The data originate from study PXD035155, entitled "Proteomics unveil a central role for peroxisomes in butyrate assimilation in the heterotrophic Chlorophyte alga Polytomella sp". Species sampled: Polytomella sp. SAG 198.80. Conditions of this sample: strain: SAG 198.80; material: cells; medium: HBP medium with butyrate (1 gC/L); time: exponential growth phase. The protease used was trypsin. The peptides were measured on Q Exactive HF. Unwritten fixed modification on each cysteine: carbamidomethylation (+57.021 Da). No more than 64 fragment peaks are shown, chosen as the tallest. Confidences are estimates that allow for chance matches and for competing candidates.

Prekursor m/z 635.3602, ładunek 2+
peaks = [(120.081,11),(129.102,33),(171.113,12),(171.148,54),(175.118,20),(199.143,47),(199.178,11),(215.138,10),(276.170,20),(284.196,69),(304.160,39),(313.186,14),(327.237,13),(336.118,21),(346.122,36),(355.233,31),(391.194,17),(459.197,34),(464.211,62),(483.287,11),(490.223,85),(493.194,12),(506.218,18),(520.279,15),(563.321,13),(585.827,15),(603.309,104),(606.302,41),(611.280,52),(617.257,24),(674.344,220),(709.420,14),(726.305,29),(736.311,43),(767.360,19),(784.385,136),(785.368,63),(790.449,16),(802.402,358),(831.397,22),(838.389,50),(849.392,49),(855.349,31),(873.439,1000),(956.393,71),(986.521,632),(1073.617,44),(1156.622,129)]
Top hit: LGIIAQALGEER (99%)
Modifications: none
Formula: C55H96N16O18
Matched intensity: 75%
Measured neutral mass: 1268.706 Da
Order not fixed by the main ion series: G9-E10
Peaks accounted for:
mz,ion
171.113,b2
175.118,y1
284.196,b3
304.160,y2
313.186,internal-IAQ
355.233,internal-GIIA
490.223,y4
603.309,y5
674.344,y6
784.385,y7-H2O
785.368,y7-NH3
802.402,y7
873.439,y8
986.521,y9
1156.622,y11